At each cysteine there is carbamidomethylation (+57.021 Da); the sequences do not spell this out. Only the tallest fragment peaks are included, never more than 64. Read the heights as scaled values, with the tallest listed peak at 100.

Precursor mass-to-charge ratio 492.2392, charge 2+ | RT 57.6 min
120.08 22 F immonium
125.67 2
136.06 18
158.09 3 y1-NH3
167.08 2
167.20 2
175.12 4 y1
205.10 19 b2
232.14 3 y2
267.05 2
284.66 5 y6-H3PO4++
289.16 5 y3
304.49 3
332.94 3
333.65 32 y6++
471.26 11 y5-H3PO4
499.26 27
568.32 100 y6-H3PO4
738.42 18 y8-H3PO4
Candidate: FGLPS[+79.9663]LGGR, 0.99
Modified residues: phosphorylation on S5
Source protein: Signal-induced proliferation-associated protein 1 (SIPA1, Q96FS4)
Location: 555-563
Precursor neutral mass: 982.464 Da
Residues the ladder does not order: F1-G2, P4-L6

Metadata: Sample species: Homo sapiens. Recorded for this sample: material: cancer cell line. Peptides were produced with trypsin as the protease. Measured on Q Exactive Plus.